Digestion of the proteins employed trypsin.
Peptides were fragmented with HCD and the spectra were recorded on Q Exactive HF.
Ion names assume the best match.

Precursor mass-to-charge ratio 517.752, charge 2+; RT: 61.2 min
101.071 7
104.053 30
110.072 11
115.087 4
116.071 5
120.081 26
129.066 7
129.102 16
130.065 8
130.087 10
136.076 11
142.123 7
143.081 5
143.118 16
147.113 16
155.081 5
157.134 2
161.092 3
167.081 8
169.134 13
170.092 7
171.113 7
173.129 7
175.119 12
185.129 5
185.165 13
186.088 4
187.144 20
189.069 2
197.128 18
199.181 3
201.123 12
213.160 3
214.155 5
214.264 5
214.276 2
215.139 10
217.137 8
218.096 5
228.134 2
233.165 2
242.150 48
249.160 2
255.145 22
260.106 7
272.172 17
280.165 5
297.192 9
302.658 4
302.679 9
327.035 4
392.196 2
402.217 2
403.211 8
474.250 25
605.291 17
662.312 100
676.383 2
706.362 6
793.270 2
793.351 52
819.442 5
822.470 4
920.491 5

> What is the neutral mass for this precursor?
Taking the proton mass 1.00728 off the m/z and then multiplying by 2 gives 1033.489 Da.

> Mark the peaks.
mz,ion
101.07,a2
104.05,imm. M
129.07,b2
143.12,internal-GL-28
171.11,internal-GL
175.12,y1
189.07,internal-MG
214.16,a3
242.15,b3
255.15,y2-17
260.11,internal-GMA
272.17,y2
403.21,y3
474.25,y4
605.29,y5
662.31,y6
793.35,y7

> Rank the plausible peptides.
AGLMGMAMPR (prob. 99%)